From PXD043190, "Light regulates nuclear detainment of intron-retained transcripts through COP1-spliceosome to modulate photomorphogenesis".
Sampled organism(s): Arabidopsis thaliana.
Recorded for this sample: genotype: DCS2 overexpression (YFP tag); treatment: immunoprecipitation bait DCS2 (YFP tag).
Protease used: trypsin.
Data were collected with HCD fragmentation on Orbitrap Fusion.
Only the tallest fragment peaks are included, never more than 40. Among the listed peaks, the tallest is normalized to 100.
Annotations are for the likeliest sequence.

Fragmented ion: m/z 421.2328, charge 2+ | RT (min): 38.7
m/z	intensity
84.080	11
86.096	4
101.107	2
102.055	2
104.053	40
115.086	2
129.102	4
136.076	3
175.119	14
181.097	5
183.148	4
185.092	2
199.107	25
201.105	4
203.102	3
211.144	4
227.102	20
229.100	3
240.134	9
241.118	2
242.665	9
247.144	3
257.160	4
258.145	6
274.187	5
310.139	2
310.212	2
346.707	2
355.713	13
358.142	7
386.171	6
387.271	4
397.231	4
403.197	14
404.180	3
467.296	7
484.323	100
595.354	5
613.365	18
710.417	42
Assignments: 175.12 = y1 +R, 274.19 = y2 +V, 387.27 = y3 +I, 484.32 = y4 +P, 242.67 = y4++, 613.37 = y5 +E, 710.42 = y6 +P, 355.71 = y6++, 229.10 = b2 +MP, 358.14 = b3 +E, 257.16 = y2-NH3, 467.30 = y4-NH3, 595.35 = y5-H2O, 346.71 = y6-H2O++, 201.11 = a2, 183.15 = int(PI-CO), 199.11 = int(PE-CO), 211.14 = int(PI), 227.10 = int(PE), 310.21 = int(PIV), 86.10 = imm(L/I), 102.06 = imm(E), 104.05 = imm(M)
First choice: MPEPIVR [very high]
Mods: none
Elemental formula: C37H64N10O10S
Theoretical neutral mass: 840.4528 Da
Precursor mass error: -2.0 ppm
Explained intensity: 81%
Backbone bonds with an ion: 6 of 6